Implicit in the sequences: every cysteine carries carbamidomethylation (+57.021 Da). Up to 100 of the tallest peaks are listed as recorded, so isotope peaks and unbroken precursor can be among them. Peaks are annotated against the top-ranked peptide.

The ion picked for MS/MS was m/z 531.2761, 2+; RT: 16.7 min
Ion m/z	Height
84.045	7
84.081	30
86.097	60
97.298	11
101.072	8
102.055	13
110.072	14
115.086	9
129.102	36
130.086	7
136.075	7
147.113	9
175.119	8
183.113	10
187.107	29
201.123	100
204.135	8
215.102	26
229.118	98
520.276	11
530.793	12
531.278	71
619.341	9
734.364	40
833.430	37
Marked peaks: y(1) 147.113; y(2) 204.135; y(5) 520.276; y(6) 619.341; y(7) 734.364; y(8) 833.430; b(2) 229.118; y(1)-H2O 129.102; y(1)-NH3 130.086; y(2)-NH3 187.107; a(2) 201.123; p++ 531.278; internal VD 215.102; imm(E-H2O) 84.045; imm(K-NH3) 84.081; imm(E) 102.055
Proposed sequence: VEVDVTNTGK
Est. probability: 99%
Alternatives: none
Molecular formula: C44H76N12O18
Calculated monoisotopic mass: 1060.5401 Da
Precursor mass error: -2.3 ppm
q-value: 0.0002
Species: Caulobacter vibrioides
Precursor neutral mass: 1060.538 Da
Stretches of unproven order: V1-E2, T6-T8

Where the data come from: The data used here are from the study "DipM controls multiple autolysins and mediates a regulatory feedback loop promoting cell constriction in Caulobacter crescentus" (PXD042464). The sample comes from Caulobacter vibrioides. enzyme=trypsin. Instrument used: Q Exactive Plus. Fragmentation used: HCD.